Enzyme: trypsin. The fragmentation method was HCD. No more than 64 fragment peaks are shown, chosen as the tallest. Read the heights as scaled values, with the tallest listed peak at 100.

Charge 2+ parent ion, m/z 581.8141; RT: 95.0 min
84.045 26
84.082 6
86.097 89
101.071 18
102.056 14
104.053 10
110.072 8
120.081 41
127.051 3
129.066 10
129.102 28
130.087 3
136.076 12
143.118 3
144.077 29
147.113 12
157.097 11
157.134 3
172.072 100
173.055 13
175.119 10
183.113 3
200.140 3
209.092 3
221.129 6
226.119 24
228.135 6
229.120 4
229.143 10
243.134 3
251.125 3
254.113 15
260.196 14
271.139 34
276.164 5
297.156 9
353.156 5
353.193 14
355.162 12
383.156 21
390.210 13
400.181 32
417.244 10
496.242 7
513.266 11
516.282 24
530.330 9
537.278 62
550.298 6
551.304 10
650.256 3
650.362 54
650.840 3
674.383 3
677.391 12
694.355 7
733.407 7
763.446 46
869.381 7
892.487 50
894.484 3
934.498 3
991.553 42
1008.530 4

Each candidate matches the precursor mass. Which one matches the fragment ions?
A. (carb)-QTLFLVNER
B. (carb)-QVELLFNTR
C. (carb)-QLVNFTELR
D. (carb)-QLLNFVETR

(carb)-QVELLFNTR, choice B.

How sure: confident, 99%
Assigned peaks: b1+ 172.072, L/I immonium 86.097, y4+ 537.278, y5+ 650.362, y7+ 892.487, y6+ 763.446, y8+ 991.553, F immonium 120.081, b2+ 271.139, b3+ 400.181, a1+ 144.077, E-H2O immonium 84.045, b3-NH3+ 383.156, Q immonium 101.071, b2-NH3+ 254.113, E immonium 102.056, y3+ 390.210, b4+ 513.266, y1+ 175.119, b4-NH3+ 496.242, y2+ 276.164, internal VE 229.120, internal EL 243.134